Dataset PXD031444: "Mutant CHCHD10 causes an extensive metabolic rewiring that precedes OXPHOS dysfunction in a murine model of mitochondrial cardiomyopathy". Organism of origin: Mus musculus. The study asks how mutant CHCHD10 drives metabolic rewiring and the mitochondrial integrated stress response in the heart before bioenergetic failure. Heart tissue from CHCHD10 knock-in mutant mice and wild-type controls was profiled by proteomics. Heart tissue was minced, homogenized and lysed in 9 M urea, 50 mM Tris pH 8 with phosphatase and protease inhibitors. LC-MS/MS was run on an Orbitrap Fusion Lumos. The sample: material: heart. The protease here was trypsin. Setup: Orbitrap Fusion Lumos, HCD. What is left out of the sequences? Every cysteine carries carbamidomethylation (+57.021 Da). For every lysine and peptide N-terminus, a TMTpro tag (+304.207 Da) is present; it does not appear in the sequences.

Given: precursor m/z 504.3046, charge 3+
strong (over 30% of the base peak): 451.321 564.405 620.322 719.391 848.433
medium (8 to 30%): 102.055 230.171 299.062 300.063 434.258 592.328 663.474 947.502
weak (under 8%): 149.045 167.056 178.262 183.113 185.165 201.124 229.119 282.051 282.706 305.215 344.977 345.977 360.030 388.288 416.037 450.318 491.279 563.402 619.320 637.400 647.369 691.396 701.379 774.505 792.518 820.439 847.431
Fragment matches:
451.321: y1 +K
564.405: y2 +L
282.706: y2^2
663.474: y3 +V
792.518: y4 +E
434.258: b1 +E
491.279: b2 +G
620.322: b3 +E
719.391: b4 +V
848.433: b5 +E
947.502: b6 +V
774.505: y4-18
701.379: b4-18
592.328: a3
691.396: a4
820.439: a5
201.124: int EV-28
229.119: int EV
102.055: imm E
305.215: intact tag
Best candidate: EGEVEVLK
Chance of being right: 99%
Chemical formula: C55[13C]14H117N11[15N]4O21
Intensity explained: 86%
Bond coverage: 7 of 7
Source protein: Caveolae-associated protein 1 (Cavin1, O54724)
Residues: 332-339
Neutral mass: 1509.892 Da
Order not fixed by the main ion series: none